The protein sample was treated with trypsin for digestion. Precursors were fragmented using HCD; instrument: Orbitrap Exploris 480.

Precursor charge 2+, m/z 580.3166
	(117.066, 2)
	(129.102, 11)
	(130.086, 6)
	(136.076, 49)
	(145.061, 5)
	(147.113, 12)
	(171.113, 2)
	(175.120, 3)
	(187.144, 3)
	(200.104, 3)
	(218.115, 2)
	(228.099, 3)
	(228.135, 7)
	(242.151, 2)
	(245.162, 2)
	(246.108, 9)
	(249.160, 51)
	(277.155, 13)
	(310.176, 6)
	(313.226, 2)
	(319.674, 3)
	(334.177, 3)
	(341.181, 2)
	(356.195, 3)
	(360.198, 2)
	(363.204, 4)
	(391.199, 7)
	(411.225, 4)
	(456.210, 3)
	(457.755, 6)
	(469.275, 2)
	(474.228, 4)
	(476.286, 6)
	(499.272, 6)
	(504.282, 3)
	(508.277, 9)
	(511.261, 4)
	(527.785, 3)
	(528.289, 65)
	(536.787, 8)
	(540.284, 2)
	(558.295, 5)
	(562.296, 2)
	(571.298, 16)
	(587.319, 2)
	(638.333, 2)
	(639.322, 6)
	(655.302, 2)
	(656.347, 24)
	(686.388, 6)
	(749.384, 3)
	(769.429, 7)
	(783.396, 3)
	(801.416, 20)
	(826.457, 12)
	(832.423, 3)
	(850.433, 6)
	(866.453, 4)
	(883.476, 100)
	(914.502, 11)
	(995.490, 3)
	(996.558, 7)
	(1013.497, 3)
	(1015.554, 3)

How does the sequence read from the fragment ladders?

Precursor m/z = 580.3166, charge = 2+, neutral mass = 1158.619 Da.

Reading the y ions from the C-terminus, with water plus a proton (19.018) as the start:
y1 175.120: +156.102 = R
y3 360.198: +185.078 = a gap (could be A + N, or G + Q, in either order)
y5 528.289: +168.091 = a gap (could be A + P, in either order)
y6 656.347: +128.058 = Q
y7 769.429: +113.082 = L/I
y8 826.457: +57.028 = G
y9 883.476: +57.019 = G
y10 996.558: +113.082 = L/I
Difference between MH+ and the last y ion: 163.07 = Y

b series read N-terminus first; origin at a proton (1.007):
b2 277.155: +276.148 = a gap (could be L/I + Y, in either order)
b3 334.177: +57.022 = G
b4 391.199: +57.022 = G
b5 504.282: +113.083 = L/I

So far the sequence reads YLGGLQ<gap 168.091><gap 185.078>R, with masses in place of the unread parts. Each L may be isoleucine.

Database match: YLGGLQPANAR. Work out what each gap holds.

168.091: PA, 168.090 by calculation
185.078: NA, 185.080 by calculation
Total: 1158.615 Da calculated, 1158.619 Da from the precursor.

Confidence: confident, 99%
What each peak is:
y1	175.120
y3	360.198
y5	528.289
y6	656.347
y7	769.429
y8	826.457
y9	883.476
y10	996.558
b2	277.155
b3	334.177
b4	391.199
b5	504.282
y5-NH3	511.261
y6-NH3	639.322
y9-NH3	866.453
b8-NH3	783.396
a2	249.160
a4	363.204
a5	476.286
int LG	171.113
int LGG	228.135
int LQ	242.151
int GGLQ	356.195
immonium Y	136.076